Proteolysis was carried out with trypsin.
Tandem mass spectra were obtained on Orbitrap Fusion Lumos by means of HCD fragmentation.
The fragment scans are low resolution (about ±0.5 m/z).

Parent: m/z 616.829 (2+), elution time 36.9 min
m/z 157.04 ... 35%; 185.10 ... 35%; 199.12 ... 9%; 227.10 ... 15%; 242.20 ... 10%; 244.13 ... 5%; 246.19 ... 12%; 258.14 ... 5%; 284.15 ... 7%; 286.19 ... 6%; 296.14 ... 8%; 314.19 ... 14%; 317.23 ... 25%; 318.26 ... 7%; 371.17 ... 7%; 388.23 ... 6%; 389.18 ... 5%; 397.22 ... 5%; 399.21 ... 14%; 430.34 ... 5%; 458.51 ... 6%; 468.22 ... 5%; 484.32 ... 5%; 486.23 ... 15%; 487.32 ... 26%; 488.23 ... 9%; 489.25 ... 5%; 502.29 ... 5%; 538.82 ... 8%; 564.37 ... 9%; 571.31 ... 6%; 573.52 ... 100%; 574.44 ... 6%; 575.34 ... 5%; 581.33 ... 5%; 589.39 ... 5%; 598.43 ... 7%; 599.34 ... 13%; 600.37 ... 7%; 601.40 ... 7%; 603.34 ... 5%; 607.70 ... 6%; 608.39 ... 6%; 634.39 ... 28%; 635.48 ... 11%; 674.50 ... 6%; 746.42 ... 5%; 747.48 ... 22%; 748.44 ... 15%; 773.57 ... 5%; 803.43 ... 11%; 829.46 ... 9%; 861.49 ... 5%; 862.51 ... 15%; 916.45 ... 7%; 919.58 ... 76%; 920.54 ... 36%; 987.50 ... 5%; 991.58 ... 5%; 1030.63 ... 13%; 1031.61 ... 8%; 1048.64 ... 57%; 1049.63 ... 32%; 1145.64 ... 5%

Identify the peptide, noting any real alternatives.
SPEGDLFGIAVK - very strong, 99%

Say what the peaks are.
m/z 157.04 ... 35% [a2]; 185.10 ... 35% [b2]; 199.12 ... 9% [n/a]; 227.10 ... 15% [n/a]; 242.20 ... 10% [n/a]; 244.13 ... 5% [n/a]; 246.19 ... 12% [y2]; 258.14 ... 5% [n/a]; 284.15 ... 7% [n/a]; 286.19 ... 6% [a3]; 296.14 ... 8% [b3-H2O]; 314.19 ... 14% [b3]; 317.23 ... 25% [y3]; 318.26 ... 7% [n/a]; 371.17 ... 7% [b4]; 388.23 ... 6% [n/a]; 389.18 ... 5% [n/a]; 397.22 ... 5% [n/a]; 399.21 ... 14% [n/a]; 430.34 ... 5% [y4]; 458.51 ... 6% [n/a]; 468.22 ... 5% [b5-H2O]; 484.32 ... 5% [n/a]; 486.23 ... 15% [b5]; 487.32 ... 26% [y5]; 488.23 ... 9% [y5 iso1]; 489.25 ... 5% [n/a]; 502.29 ... 5% [n/a]; 538.82 ... 8% [n/a]; 564.37 ... 9% [y11-H2O^2+]; 571.31 ... 6% [a6]; 573.52 ... 100% [y11^2+]; 574.44 ... 6% [n/a]; 575.34 ... 5% [n/a]; 581.33 ... 5% [b6-H2O]; 589.39 ... 5% [n/a]; 598.43 ... 7% [n/a]; 599.34 ... 13% [b6]; 600.37 ... 7% [n/a]; 601.40 ... 7% [n/a]; 603.34 ... 5% [n/a]; 607.70 ... 6% [n/a]; 608.39 ... 6% [n/a]; 634.39 ... 28% [y6]; 635.48 ... 11% [y6 iso1]; 674.50 ... 6% [n/a]; 746.42 ... 5% [b7]; 747.48 ... 22% [y7]; 748.44 ... 15% [n/a]; 773.57 ... 5% [n/a]; 803.43 ... 11% [b8]; 829.46 ... 9% [n/a]; 861.49 ... 5% [n/a]; 862.51 ... 15% [y8]; 916.45 ... 7% [b9]; 919.58 ... 76% [y9]; 920.54 ... 36% [y9 iso1]; 987.50 ... 5% [b10]; 991.58 ... 5% [n/a]; 1030.63 ... 13% [y10-H2O]; 1031.61 ... 8% [n/a]; 1048.64 ... 57% [y10]; 1049.63 ... 32% [y10 iso1]; 1145.64 ... 5% [y11]